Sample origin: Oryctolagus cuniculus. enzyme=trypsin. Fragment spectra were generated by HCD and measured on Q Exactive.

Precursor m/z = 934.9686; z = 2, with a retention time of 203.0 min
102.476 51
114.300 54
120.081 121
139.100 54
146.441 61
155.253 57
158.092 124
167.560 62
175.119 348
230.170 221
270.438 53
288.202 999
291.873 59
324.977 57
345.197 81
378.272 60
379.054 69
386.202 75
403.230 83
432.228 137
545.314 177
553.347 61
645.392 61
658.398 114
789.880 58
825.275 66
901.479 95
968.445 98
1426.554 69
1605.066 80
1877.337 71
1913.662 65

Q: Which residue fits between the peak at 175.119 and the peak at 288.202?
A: The difference is 113.083, which corresponds to leucine or isoleucine (L/I), residue mass 113.084.

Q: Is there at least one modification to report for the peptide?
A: Modified: yes (a TMT 6/10/11-plex tag on the N-terminus).

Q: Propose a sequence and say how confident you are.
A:
1. (tmt)-DSLLQDGEFTMDLR, probability 99%

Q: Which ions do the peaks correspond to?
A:
120.081 imm F
158.092 y1-NH3
175.119 y1
230.170 cleaved tag
288.202 y2
345.197 b1
386.202 y3-NH3
403.230 y3
432.228 b2
545.314 b3
658.398 b4
901.479 b6
968.445 y8

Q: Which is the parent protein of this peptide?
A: Profilin (PFN1, G1SER8), residues 40 to 53.

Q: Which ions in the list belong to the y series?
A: y1, y2, y3 and y8.

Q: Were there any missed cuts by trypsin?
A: Missed sites: 0.